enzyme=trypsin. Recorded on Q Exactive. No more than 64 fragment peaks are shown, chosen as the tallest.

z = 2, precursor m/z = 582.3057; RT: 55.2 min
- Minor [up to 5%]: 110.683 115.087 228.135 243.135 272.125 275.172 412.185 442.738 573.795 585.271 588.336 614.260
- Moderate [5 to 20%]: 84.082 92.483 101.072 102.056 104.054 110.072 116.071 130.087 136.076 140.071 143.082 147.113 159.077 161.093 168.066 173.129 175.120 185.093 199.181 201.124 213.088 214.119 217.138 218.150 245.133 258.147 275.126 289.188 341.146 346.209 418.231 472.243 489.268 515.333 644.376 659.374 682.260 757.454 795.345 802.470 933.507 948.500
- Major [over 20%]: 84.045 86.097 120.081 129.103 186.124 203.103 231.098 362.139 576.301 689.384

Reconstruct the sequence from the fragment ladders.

The neutral mass of the precursor (m/z 582.3057, 2+) is 1162.597 Da.

Reading the y ions from the C-terminus, with water plus a proton (19.018) as the start:
y1 147.113: +128.095 = K
y2 218.150: +71.037 = A
y3 289.188: +71.038 = A
y4 418.231: +129.043 = E
y5 489.268: +71.037 = A
y6 576.301: +87.033 = S
y7 689.384: +113.083 = L/I
y8 802.470: +113.086 = L/I
y9 933.507: +131.037 = M
Step from the last y ion to MH+: 230.10 = perhaps E + T, or M + V (order unknown)

Take a proton (1.007) as the start and read the b series from the N-terminus:
b2 231.098: +230.091 = perhaps E + T, or M + V (order unknown)
b3 362.139: +131.041 = M

These singly charged ions give only part of the sequence: [gap 230.091]MLLSAEAAK. Each L may be isoleucine.

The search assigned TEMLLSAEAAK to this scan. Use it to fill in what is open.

The gap of 230.091 is TE, calculated 230.090.
Total: 1162.590 Da calculated, 1162.597 Da from the precursor.

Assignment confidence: 0.90
Assigned peaks: 84.05 imm(E-H2O), 84.08 imm(K-NH3), 86.10 imm(L/I), 102.06 imm(E), 104.05 imm(M), 115.09 int(AA-CO), 129.10 y1-H2O, 130.09 y1-NH3, 143.08 int(AA), 147.11 y1, 159.08 int(SA), 201.12 y2-NH3, 203.10 a2, 213.09 b2-H2O, 217.14 int(ML-CO), 218.15 y2, 231.10 b2, 245.13 int(ML), 272.13 int(AEA), 289.19 y3, 362.14 b3, 418.23 y4, 472.24 y5-NH3, 489.27 y5, 573.80 precursor-NH3²⁺, 576.30 y6, 689.38 y7, 802.47 y8, 933.51 y9